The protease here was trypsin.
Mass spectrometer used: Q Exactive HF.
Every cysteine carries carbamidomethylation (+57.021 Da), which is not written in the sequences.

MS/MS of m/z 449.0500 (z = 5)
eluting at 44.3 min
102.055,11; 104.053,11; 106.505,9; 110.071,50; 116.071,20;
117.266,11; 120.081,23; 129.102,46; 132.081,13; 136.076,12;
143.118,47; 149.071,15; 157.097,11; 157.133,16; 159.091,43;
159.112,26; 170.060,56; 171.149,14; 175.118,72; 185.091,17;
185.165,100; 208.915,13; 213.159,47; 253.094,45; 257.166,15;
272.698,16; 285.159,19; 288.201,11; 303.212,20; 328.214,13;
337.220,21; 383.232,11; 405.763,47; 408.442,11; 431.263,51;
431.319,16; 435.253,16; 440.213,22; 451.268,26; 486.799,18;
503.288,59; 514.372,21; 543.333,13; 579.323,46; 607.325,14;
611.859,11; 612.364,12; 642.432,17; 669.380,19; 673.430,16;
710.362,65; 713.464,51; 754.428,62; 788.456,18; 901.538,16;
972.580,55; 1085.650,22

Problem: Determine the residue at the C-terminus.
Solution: R = arginine.

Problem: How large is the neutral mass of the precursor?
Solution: Neutral mass = 5 × (m/z − 1.00728) = 2240.214 Da.

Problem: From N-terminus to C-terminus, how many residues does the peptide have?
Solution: 20 residues long.

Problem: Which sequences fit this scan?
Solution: VISTM(ox)SVGIDHLALDEIKKR
Match confidence: secure, 99%

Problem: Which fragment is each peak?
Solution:
Imm-E 102.055
Imm-M 104.053
Imm-H 110.071
internal VG-CO 129.102
internal VG 157.097
y1+ 175.118
a2+ 185.165
b2+ 213.159
internal DH 253.094
y4++ 272.698
y2+ 303.212
y5-H2O++ 328.214
y5++ 337.220
b4-H2O+ 383.232
y7++ 451.268
y8++ 486.799
y13+++ 503.288
y9++ 543.333
y10++ 611.859
y10++ M+1 612.364
y11++ 669.380
y5+ 673.430
y13++ 754.428
y6+ 788.456
y7+ 901.538
y8+ 972.580
y9+ 1085.650

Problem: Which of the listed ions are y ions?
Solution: y1, y2, y4, y5, y6, y7, y8, y9, y10, y11 and y13.

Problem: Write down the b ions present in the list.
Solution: b2.

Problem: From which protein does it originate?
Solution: Glyoxylate reductase/hydroxypyruvate reductase (GRHPR, Q9UBQ7), residues 77 to 96.

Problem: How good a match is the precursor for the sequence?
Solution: Calculated m/z 449.0512 implies an error of -2.8 ppm.